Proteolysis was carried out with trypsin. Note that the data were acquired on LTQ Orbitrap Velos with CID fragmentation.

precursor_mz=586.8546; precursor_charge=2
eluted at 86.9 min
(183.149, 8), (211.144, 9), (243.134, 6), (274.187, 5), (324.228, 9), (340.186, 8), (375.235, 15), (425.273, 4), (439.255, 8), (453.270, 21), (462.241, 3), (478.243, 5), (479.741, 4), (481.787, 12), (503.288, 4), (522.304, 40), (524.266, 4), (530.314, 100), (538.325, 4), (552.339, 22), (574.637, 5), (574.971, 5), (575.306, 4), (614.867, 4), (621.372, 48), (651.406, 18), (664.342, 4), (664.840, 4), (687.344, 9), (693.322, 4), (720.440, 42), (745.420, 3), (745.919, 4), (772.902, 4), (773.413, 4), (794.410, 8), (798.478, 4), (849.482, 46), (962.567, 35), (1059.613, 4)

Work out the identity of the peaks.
{"274.187": "y_2 +VR", "375.235": "y_3 +T", "522.304": "y_4 +F", "621.372": "y_5 +V", "720.440": "y_6 +V", "849.482": "y_7 +E", "962.567": "y_8 +I", "481.787": "y_8++", "1059.613": "y_9 +P", "530.314": "y_9++", "211.144": "b_2 +LP", "324.228": "b_3 +I", "453.270": "b_4 +E", "552.339": "b_5 +V", "651.406": "b_6 +V", "798.478": "b_7 +F", "183.149": "a_2", "425.273": "a_4", "243.134": "internal-IE", "340.186": "internal-PIE", "439.255": "internal-PIEV", "538.325": "internal-PIEVV"}

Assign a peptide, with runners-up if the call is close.
LPIEVVFTVR, 99%

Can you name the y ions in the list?
y2, y3, y4, y5, y6, y7, y8 and y9.

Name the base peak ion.
Peak at m/z 530.314, assigned y_9++: the last 9 residues (PIEVVFTVR), charge 2+.